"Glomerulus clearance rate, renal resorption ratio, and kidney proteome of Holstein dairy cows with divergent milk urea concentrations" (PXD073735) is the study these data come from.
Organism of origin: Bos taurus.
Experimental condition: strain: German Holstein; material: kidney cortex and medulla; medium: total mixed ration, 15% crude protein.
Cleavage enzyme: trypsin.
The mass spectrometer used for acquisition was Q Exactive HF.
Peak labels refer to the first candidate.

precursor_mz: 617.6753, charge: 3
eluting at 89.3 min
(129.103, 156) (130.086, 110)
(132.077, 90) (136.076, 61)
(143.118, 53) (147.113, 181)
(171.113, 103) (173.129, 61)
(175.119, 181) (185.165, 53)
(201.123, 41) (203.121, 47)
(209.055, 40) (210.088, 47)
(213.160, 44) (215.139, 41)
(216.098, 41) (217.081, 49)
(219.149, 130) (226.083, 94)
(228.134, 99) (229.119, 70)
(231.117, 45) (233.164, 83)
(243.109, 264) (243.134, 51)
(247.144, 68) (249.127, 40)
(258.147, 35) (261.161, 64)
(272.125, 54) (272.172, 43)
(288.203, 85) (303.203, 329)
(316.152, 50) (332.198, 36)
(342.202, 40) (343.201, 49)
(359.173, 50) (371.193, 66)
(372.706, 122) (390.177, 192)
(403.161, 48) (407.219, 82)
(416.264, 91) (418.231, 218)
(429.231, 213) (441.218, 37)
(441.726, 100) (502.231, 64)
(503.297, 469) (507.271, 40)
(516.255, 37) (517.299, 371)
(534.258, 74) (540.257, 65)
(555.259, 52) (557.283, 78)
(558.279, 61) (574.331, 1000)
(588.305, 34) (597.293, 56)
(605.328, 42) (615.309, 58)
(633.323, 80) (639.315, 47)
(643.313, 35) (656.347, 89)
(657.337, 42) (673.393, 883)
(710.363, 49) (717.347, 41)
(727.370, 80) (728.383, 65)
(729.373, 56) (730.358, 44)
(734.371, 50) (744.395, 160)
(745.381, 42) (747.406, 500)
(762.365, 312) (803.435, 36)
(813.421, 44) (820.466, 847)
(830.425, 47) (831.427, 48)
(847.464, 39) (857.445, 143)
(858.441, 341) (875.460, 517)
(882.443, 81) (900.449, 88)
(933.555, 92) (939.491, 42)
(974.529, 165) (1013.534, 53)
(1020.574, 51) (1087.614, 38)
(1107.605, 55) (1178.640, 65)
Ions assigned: y1 +R at 175.119 | y2 +L at 288.203 | y3 +Q at 416.264 | y4 +S at 503.297 | y5 +A at 574.331 | y6 +V at 673.393 | y7 +F at 820.466 | y8 +L at 933.555 | y9 +S at 1020.574 | y10 +S at 1107.605 | b2 +NQ at 243.109 | b3 +F at 390.177 | b7 at 744.395 | b8 +S at 831.427 | b11 +SLF at 1178.640 | y7-NH3 at 803.435 | b2-NH3 at 226.083 | b5-NH3 at 557.283 | b6-NH3 at 656.347 | b7-NH3 at 727.370 | b8-H2O at 813.421 | b9-H2O at 900.449 | b10-H2O at 1013.534 | int. SL-CO at 173.129 | int. SL at 201.123 | int. SQ at 216.098 | int. FV-CO at 219.149 | int. FL-CO at 233.164 | int. FV at 247.144 | int. VAS at 258.147 | int. FL at 261.161 | int. FLA at 332.198
Match: NQFLAVASSLFVASQLR, 0.99
Error: -0.5 ppm | Explained intensity: 46% | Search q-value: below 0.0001 | Organism: Bos taurus
Looks chimeric with: LGFSEVELVQMVVDGVK (3+), giving y1 at 147.113 | b2 at 171.113 | y3 at 303.203 | y4 at 418.231 | y5 at 517.299 | b5 at 534.258 | b6 at 633.323 | y7 at 747.406 | b7 at 762.365 | y8 at 875.460 | y9 at 974.529 | y10 at 1087.614